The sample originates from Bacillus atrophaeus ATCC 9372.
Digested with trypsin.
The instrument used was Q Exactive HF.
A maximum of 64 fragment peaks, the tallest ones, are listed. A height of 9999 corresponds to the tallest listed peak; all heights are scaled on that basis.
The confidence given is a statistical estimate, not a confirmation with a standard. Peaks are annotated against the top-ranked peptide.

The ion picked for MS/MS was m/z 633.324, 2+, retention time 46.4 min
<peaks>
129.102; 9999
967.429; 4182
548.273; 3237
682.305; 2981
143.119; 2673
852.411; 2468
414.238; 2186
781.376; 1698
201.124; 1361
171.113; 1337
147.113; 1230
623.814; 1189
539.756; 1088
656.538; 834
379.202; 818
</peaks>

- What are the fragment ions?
  147.113 (y1), 379.202 (y3), 682.305 (y6), 781.376 (y7), 852.411 (y8), 967.429 (y9), 548.273 (y10^2+), 171.113 (b2), 414.238 (b4), 129.102 (y1-18), 539.756 (y10-17^2+), 143.119 (a2)

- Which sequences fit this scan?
  GIKDAVSSEMTK
Probability correct: 99%

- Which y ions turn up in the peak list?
  y1, y3, y6, y7, y8, y9 and y10.